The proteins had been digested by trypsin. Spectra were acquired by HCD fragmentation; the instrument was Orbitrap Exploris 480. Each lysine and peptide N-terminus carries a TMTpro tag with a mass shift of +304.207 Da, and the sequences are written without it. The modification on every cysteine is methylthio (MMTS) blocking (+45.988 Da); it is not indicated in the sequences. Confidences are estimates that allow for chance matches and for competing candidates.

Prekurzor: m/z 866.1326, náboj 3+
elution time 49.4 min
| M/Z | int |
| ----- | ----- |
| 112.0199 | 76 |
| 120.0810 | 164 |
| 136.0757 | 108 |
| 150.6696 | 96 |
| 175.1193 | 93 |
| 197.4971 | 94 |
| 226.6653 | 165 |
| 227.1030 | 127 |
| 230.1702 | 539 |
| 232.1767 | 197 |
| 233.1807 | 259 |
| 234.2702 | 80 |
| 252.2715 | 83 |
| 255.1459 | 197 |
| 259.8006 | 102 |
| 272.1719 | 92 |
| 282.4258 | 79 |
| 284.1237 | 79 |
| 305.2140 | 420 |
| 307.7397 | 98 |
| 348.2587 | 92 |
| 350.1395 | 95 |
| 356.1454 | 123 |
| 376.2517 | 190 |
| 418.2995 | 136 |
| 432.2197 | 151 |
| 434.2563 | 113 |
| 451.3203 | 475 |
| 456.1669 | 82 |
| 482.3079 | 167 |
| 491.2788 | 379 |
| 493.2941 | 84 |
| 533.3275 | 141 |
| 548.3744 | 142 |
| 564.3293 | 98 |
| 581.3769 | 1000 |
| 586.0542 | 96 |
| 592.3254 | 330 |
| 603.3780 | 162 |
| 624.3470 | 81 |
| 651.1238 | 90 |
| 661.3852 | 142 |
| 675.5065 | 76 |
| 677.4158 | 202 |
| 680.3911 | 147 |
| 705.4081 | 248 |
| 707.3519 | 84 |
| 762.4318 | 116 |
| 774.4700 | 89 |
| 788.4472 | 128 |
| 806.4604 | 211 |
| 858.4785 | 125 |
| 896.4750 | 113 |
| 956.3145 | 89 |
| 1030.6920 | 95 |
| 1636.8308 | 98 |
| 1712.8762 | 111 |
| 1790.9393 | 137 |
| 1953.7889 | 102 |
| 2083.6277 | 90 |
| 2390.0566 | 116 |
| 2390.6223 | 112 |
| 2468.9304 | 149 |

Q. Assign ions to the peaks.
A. 120.0810 [immonium F], 305.2140 [tag ion], 348.2587 [a1], 356.1454 [PEE internal], 376.2517 [b1], 451.3203 [y1], 491.2788 [b2], 564.3293 [a3], 592.3254 [b3], 677.4158 [a4], 705.4081 [b4], 788.4472 [b5-H2O], 806.4604 [b5], 1030.6920 [y3], 1790.9393 [y9]

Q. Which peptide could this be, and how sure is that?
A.
1. ADTLTPEECQQFKK (99%)